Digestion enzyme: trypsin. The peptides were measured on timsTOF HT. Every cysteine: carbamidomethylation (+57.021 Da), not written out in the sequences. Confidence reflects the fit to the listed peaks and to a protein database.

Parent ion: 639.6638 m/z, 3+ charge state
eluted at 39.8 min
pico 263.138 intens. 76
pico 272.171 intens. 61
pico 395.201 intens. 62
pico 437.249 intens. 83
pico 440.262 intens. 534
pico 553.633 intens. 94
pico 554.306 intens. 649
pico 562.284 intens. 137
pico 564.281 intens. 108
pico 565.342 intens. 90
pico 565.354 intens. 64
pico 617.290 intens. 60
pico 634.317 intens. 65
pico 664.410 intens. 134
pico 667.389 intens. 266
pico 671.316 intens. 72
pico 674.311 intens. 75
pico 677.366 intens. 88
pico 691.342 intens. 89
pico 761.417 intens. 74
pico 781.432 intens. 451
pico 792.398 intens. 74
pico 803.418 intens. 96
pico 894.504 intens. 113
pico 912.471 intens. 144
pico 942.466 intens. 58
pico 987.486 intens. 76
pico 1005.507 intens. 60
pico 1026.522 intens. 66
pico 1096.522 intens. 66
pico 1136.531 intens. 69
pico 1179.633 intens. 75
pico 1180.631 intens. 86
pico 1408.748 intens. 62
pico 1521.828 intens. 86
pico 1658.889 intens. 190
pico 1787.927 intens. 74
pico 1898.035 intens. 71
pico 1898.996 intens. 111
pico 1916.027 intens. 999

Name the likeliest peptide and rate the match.
VYVSNAGLSNMNINPAPR (firm)

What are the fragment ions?
263.14	b2
272.17	y2
440.26	y4
554.31	y5
617.29	b6-NH3
634.32	b6
667.39	y6
674.31	b7-NH3
691.34	b7
781.43	y7
912.47	y8
987.49	b10-H2O
1005.51	b10
1026.52	y9
1096.52	y10-NH3
1136.53	b11
Further peaks fit a co-eluting peptide: KEHLVEATNTEVKVYR (3+), giving b3 395.20, y3 437.25, y5 664.41, y7 894.50, y10 1180.63, y12 1408.75, y13 1521.83, y14 1658.89, y15 1787.93